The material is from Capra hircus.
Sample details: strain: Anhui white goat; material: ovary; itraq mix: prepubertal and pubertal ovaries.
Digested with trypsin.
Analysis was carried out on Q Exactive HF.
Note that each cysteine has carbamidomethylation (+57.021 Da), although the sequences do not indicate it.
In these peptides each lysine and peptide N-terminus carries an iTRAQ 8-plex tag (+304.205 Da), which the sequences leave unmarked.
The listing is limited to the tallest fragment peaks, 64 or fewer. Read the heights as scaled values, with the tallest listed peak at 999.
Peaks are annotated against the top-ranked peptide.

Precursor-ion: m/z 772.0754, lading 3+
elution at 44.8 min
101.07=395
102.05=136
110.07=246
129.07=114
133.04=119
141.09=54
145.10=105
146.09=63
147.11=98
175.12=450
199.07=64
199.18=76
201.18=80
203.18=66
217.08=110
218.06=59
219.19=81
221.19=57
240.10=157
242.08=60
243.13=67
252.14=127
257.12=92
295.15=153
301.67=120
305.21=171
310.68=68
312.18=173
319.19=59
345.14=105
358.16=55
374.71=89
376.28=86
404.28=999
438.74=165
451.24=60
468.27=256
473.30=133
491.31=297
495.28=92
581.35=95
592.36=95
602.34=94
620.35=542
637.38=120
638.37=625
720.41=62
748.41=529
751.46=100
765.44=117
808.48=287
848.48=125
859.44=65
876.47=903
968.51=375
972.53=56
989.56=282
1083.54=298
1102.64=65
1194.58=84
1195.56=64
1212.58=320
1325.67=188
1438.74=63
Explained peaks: {"101.07": "imm. Q", "102.05": "imm. E", "110.07": "imm. H", "133.04": "imm. C(cam)", "175.12": "y_1+", "199.07": "internal-SE-H2O", "217.08": "internal-SE", "218.06": "internal-CG", "243.13": "internal-LE", "257.12": "internal-QQ", "295.15": "y_2-NH3+", "312.18": "y_2+", "345.14": "internal-SEQ", "358.16": "internal-LED", "376.28": "a_1+", "404.28": "b_1+", "451.24": "y_4-NH3+", "468.27": "y_4+", "473.30": "b_2-H2O+", "491.31": "b_2+", "581.35": "y_5+", "592.36": "a_3+", "602.34": "b_3-H2O+", "620.35": "b_3+", "638.37": "y_6+", "720.41": "a_4+", "748.41": "b_4+", "751.46": "y_7+", "808.48": "y_8+", "848.48": "a_5+", "859.44": "b_5-NH3+", "876.47": "b_5+", "968.51": "y_9+", "972.53": "b_6-NH3+", "989.56": "b_6+", "1083.54": "y_10+", "1102.64": "b_7+", "1194.58": "y_11-H2O+", "1195.56": "y_11-NH3+", "1212.58": "y_11+", "1325.67": "y_12+", "1438.74": "y_13+"}
Likeliest peptide: VSEQQLLEDCGIGLGVHR (99%)
Chemical formula: C91[13C]7H164N29[15N]O32S | Monoisotopic mass: 2313.2054 Da | Error: -0.4 ppm | Share of listed intensity explained: 81% | Bond coverage: 16 of 17 | Protein: NAD(+) hydrolase SARM1 (SARM1, A0A452DP93) | Position in protein: 518-535 | Species: Capra hircus | Measured neutral mass: 2313.204 Da